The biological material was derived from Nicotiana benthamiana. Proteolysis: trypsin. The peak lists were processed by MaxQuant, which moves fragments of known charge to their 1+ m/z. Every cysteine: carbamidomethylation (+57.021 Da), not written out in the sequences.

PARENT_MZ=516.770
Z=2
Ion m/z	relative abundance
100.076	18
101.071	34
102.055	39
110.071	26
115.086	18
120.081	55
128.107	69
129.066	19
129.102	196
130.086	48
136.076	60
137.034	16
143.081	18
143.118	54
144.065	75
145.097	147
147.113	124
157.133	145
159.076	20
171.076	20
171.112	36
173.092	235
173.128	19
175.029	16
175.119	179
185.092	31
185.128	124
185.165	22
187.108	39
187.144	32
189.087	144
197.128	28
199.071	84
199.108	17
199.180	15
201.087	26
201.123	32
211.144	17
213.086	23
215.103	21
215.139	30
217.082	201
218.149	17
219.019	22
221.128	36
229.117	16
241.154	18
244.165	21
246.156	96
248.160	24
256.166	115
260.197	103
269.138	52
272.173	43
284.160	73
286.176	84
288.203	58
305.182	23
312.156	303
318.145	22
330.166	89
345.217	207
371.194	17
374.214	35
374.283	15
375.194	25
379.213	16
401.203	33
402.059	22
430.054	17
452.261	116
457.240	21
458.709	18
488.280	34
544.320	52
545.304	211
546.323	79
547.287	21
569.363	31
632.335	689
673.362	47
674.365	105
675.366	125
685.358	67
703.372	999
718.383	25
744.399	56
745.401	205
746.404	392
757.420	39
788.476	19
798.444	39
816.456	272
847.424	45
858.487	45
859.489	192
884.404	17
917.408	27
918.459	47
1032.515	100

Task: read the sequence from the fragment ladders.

Since the precursor at m/z 516.770 has charge 2+, its neutral mass is 1031.525 Da.

The y ladder begins at 19.018 (water plus a proton) and is read from the C-terminus:
y1 175.119: +156.101 = R
y2 246.156: +71.037 = A
y3 375.194: +129.038 = E
y4 488.280: +113.086 = L/I
y5 545.304: +57.024 = G
y6 632.335: +87.031 = S
y7 703.372: +71.037 = A
y8 816.456: +113.084 = L/I
Subtract the last y ion from the whole peptide (MH+): 216.08 = maybe D + T, or E + S; order not shown

The b series goes from the N-terminus, and its starting value is a proton (1.007):
b2 217.082: +216.075 = maybe D + T, or E + S; order not shown
b3 330.166: +113.084 = L/I
b4 401.203: +71.037 = A

That gives {216.075}LASGLEAR; these steps do not settle the rest. Leu and Ile weigh the same, so both are written L.

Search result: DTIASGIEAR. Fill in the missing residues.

216.075 = DT (calculated 216.075)
Whole peptide: calculated 1031.525 Da, measured 1031.525.

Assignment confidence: confident, 99%
Matched peaks:
- 703.372: y7
- 632.335: y6
- 312.156: b3-H2O
- 816.456: y8
- 173.092: internal-EA-CO
- 545.304: y5
- 217.082: b2
- 175.119: y1
- 157.133: internal-IA-CO
- 189.087: a2
- 185.128: internal-IA
- 246.156: y2
- 330.166: b3
- 199.071: b2-H2O
- 286.176: internal-TIA
- 685.358: y7-H2O
- 143.118: internal-GI-CO
- 798.444: y8-H2O
- 102.055: imm(E)
- 171.112: internal-GI
- 488.280: y4
- 401.203: b4
- 187.144: internal-TI-CO
- 215.139: internal-TI
- 197.128: internal-TI-H2O
- 201.087: internal-EA
- 375.194: y3
- 159.076: internal-AS
- 371.194: internal-GIEA